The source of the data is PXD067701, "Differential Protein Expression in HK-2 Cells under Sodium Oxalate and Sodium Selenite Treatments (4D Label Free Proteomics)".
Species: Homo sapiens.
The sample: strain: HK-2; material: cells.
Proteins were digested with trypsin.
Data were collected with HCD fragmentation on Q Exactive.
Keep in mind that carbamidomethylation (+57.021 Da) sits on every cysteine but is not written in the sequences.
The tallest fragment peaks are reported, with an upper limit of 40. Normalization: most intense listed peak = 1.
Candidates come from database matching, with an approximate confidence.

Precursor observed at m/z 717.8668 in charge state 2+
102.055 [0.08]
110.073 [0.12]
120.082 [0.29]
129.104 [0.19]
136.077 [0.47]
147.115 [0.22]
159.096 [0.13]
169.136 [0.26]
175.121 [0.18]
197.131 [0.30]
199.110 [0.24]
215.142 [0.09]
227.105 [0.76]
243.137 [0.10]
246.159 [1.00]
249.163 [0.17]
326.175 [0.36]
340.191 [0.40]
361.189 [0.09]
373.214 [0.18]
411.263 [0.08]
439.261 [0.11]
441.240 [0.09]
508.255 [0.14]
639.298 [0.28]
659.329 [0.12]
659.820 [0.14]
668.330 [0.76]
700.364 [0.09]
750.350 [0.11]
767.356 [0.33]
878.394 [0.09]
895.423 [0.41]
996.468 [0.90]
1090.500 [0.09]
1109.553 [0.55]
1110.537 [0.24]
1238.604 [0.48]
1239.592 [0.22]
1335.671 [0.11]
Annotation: {"175.121": "y1", "246.159": "y2", "361.189": "y3", "508.255": "y4", "639.298": "y5", "767.356": "y6", "895.423": "y7", "996.468": "y8", "1109.553": "y9", "1238.604": "y10", "668.330": "y11^2+", "197.131": "b2", "326.175": "b3", "439.261": "b4", "878.394": "y7-NH3", "659.329": "y11-H2O^2+", "659.820": "y11-NH3^2+", "169.136": "a2", "411.263": "a4", "199.110": "internal PE-CO", "215.142": "internal LT", "227.105": "internal PE", "243.137": "internal EL", "340.191": "internal PEL", "441.240": "internal PELT", "102.055": "imm. E", "120.082": "imm. F"}
Matches:
1) VPELTQQMFDAR, probability 0.99
Explained intensity: 79%
Cleavages seen: 11 of 11
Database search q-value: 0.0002
Cleavage: one end was not made by the enzyme
Order not fixed by the main ion series: none